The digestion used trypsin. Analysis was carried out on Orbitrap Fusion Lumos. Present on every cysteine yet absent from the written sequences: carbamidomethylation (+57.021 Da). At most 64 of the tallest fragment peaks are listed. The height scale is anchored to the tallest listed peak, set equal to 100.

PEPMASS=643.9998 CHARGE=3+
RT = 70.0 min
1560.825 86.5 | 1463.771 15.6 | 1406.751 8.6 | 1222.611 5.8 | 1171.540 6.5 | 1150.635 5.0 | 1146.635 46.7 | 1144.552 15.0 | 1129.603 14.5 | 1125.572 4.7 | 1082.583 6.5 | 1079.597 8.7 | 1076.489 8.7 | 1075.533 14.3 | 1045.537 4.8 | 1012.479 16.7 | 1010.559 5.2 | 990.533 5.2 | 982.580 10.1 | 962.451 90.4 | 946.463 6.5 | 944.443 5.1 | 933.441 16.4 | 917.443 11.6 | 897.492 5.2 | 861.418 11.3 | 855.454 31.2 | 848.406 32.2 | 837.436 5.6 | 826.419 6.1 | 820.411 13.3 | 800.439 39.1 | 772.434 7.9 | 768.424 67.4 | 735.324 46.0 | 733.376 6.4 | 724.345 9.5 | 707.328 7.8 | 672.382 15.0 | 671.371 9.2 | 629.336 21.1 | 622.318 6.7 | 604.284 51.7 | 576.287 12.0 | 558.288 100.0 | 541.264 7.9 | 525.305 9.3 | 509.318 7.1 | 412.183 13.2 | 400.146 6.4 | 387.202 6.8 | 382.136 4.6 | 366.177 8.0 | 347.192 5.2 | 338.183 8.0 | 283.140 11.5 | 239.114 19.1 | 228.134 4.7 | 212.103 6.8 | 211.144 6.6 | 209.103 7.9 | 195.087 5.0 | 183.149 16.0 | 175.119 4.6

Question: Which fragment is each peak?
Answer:
347.192,y3 +AEK
558.288,y5 +PN
671.371,y6 +L
768.424,y7 +P
855.454,y8 +S
1082.583,y10 +NL
1463.771,y13 +HML
239.114,b2 +TH
338.183,b3 +V
604.284,b5 +EH
735.324,b6 +M
848.406,b7 +L
962.451,b8 +N
1075.533,b9 +L
541.264,y5-NH3
944.443,b8-H2O
1144.552,b10-H2O
576.287,a5
707.328,a6
820.411,a7
183.149,internal PL-CO
211.144,internal PL
212.103,internal PN
228.134,internal LN
283.140,internal PNA
366.177,internal HVE
412.183,internal PNAE
622.318,internal PLPNAE

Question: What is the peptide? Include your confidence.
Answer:
1. THVEHMLNLSPLPNAEK (0.99)

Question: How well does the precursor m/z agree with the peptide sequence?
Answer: That is an error of -0.1 ppm, since the calculated m/z is 643.9999.